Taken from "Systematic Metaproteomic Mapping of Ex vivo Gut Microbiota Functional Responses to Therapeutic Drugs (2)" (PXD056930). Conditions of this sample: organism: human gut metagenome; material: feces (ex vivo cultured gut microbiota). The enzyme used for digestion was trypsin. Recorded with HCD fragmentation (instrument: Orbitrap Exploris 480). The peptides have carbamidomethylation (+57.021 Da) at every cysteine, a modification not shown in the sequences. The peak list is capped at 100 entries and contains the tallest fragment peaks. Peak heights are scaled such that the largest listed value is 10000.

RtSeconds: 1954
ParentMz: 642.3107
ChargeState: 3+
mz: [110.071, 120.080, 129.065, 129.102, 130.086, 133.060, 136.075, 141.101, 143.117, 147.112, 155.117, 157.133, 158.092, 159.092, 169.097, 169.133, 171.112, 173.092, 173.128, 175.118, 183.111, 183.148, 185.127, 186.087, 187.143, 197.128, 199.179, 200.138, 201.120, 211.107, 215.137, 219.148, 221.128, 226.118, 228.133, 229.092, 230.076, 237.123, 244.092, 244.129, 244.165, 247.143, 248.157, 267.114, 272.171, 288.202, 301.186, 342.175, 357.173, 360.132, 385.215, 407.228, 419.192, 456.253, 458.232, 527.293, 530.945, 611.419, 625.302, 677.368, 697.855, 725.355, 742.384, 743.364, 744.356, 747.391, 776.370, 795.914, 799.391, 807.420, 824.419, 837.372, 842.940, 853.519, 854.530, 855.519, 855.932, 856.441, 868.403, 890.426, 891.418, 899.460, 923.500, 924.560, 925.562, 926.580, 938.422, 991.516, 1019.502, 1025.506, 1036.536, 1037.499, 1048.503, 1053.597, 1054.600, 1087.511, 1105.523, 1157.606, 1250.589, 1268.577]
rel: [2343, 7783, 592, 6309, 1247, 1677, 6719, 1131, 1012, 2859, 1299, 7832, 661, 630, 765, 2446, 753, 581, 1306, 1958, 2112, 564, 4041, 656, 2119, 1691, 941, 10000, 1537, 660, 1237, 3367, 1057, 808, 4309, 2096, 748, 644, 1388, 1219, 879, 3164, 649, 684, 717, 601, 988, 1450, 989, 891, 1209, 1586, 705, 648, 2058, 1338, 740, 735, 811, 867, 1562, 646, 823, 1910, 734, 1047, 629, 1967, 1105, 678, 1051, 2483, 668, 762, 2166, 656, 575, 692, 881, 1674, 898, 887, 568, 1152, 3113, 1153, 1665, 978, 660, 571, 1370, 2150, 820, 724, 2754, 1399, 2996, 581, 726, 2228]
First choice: AIINNMYGGTFTDAAHTK
Posterior probability: 99%
Formula: C84H129N23O27S | Mass error: -2.4 ppm | Intensity explained: 36% | Bonds covered: 11 of 17 | Measured neutral mass: 1923.910 Da
Assignments:
imm H 110.071
imm F 120.080
y(1)-H2O 129.102
y(1)-NH3 130.086
imm Y 136.075
y(1) 147.112
a(2) 157.133
b(2) 185.127
y(2) 248.157
internal-INN 342.175
internal-NNM 360.132
y(3) 385.215
y(4) 456.253
y(5) 527.293
y(6)-NH3 625.302
y(7)-H2O 725.355
y(7) 743.364
y(8) 890.426
y(10) 1048.503
y(11)-H2O 1087.511
y(11) 1105.523
y(12)-H2O 1250.589
y(12) 1268.577